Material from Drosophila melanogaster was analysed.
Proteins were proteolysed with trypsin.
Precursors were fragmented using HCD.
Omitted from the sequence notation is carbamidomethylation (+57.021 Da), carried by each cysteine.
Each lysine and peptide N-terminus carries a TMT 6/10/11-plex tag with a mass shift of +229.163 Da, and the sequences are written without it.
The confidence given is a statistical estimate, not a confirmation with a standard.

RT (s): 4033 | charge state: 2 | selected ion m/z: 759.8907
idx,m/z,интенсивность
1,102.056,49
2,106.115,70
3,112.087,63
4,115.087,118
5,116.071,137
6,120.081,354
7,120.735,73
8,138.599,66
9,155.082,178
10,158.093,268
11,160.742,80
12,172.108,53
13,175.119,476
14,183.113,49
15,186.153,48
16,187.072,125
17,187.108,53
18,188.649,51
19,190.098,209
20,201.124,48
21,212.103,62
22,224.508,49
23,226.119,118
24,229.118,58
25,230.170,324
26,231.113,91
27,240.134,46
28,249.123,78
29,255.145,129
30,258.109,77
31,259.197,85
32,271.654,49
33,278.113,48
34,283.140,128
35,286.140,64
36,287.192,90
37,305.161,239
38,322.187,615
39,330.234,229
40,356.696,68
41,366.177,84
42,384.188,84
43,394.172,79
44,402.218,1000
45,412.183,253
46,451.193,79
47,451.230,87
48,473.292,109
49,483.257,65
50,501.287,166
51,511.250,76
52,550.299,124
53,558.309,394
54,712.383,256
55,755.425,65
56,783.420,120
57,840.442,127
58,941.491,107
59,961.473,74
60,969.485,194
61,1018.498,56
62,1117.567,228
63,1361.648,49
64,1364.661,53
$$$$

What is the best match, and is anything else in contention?
GDVGPGAGEVEFR
P(correct): 99%
Next best: -

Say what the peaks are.
175.119: y1 | 322.187: y2 | 451.230: y3 | 550.299: y4 | 961.473: y9 | 1018.498: y10 | 1117.567: y11 | 287.192: b1 | 402.218: b2 | 501.287: b3 | 558.309: b4 | 712.383: b6 | 783.420: b7 | 840.442: b8 | 969.485: b9 | 158.093: y1-NH3 | 305.161: y2-NH3 | 259.197: a1 | 473.292: a3 | 755.425: a7 | 941.491: a9 | 155.082: GP internal | 187.072: GE internal | 201.124: EV-CO internal | 212.103: GPG internal | 226.119: PGA internal | 229.118: EV internal | 258.109: AGE internal | 283.140: GPGA internal | 286.140: GEV internal | 412.183: PGAGE internal | 511.250: PGAGEV internal | 102.056: Imm-E | 112.087: Imm-R-NH3 | 120.081: Imm-F | 230.170: cleaved tag

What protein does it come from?
Small ribosomal subunit protein eS10B (RpS10b, Q9VWG3), residues 139 to 151; it is shared, with other genes numbering 2.

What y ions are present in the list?
y1, y2, y3, y4, y9, y10 and y11.

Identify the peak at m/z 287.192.
m/z 287.192 is identified as b1, representing the first residue (G), charge 1+.

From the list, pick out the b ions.
b1, b2, b3, b4, b6, b7, b8 and b9.